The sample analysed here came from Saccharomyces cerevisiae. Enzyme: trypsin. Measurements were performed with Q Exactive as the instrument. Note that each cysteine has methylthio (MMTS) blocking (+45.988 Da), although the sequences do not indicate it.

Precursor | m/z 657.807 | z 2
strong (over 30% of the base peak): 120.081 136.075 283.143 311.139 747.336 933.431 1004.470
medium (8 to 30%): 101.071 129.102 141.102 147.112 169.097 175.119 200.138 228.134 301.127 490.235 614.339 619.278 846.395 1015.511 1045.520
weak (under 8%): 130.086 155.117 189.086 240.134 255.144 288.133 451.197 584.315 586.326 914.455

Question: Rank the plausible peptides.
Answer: YFASVQESNNR
Confidence: very strong
Also possible: n/a

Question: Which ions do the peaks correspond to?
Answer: y1 = 175.119; y4 = 490.235; y5 = 619.278; y6 = 747.336; y7 = 846.395; y8 = 933.431; y9 = 1004.470; b2 = 311.139; b4-H2O = 451.197; a2 = 283.143; VQ-CO internal = 200.138; VQ internal = 228.134; Q immonium = 101.071; F immonium = 120.081; Y immonium = 136.075

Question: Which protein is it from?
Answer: Myosin-4 (MYO4, P32492), residues 181 to 191.

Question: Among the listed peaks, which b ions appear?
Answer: b2.

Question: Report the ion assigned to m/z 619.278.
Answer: The ion at m/z 619.278 is y5, corresponding to the last 5 residues (ESNNR), charge 1+.